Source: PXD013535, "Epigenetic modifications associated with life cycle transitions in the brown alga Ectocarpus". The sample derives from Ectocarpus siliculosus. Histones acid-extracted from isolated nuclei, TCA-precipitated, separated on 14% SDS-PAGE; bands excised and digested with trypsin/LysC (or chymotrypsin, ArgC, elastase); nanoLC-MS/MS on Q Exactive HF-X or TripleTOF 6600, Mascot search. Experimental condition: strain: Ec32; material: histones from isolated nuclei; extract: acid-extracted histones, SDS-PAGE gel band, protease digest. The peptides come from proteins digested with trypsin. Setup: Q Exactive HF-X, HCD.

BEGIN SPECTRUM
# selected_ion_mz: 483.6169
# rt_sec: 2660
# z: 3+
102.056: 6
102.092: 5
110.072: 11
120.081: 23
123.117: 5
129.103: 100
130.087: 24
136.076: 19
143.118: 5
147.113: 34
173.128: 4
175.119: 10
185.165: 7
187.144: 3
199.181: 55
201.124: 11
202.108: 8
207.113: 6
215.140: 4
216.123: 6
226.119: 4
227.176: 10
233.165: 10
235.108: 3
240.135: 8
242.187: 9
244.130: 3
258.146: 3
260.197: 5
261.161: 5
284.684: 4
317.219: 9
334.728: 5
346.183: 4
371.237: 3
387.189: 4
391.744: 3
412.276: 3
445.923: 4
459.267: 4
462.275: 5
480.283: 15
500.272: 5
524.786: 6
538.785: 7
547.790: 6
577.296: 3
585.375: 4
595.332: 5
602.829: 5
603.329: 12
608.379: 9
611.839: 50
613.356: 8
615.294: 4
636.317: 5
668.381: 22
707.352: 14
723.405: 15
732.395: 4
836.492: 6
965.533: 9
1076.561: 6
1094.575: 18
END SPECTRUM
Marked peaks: y1 147.113; y2 260.197; y3 317.219; y4 480.283; y5 608.379; y6 723.405; y7 836.492; y8 965.533; y9 1094.575; y9++ 547.790; y10++ 611.839; y11++ 668.381; y11+++ 445.923; b2 227.176; b5 613.356; b10++ 595.332; y1-H2O 129.103; y1-NH3 130.087; y2-H2O 242.187; y4-H2O 462.275; y9-H2O 1076.561; y9-H2O++ 538.785; y10-H2O++ 602.829; y10-NH3++ 603.329; a2 199.181; int. KE-H2O 240.135; int. DK 244.130; int. KE 258.146; int. KEE 387.189; int. LKEE 500.272; imm. E 102.056; imm. Y 136.076
Peptide: LLKEEIDKYGIK
Confidence: near certain, 99%
Mods: none
Monoisotopic mass: 1447.8286 Da
Bond coverage: 11 of 11
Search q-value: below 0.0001
Source protein: NAD(P)-binding domain-containing protein (Esi_0120_0054, D7FIH3)
Protein positions: 623-634
Species: Ectocarpus siliculosus
Measured neutral mass: 1447.829 Da